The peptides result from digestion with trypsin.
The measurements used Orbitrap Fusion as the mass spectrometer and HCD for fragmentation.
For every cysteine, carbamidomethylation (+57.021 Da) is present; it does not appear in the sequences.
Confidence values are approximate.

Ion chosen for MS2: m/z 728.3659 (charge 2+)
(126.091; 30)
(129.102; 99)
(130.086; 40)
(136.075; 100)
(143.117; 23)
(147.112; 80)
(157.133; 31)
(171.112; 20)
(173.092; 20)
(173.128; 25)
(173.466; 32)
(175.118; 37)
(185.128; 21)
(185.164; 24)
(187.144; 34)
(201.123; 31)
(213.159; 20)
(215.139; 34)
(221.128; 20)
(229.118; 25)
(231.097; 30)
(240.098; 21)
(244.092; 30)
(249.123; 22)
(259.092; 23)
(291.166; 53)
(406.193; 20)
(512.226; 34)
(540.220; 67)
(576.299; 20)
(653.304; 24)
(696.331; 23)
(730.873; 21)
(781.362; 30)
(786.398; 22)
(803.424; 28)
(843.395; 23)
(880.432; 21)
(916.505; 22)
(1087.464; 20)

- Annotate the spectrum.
  147.112	y1+ +K
291.166	y3+ +GS
406.193	y4+ +D
576.299	y6+ +AV
803.424	y8+ +QV
916.505	y9+ +I
540.220	b4+
653.304	b5+ +I
781.362	b6+ +Q
880.432	b7+ +V
129.102	y1-H2O+
130.086	y1-NH3+
786.398	y8-NH3+
512.226	a4+
143.117	int. VA-CO
171.112	int. VA
136.075	imm. Y

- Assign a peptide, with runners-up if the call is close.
  [Gln->pyro-Glu]-QYQHIQVAVDGSK
How sure: 0.99
Other possibilities: none

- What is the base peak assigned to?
  The ion imm. Y accounts for m/z 136.075: the immonium ion of tyrosine.

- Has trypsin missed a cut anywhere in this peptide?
  There are none.

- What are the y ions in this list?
  y1, y3, y4, y6, y8 and y9.

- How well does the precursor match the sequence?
  The mass error is +1.3 ppm, as the calculated m/z is 728.3650.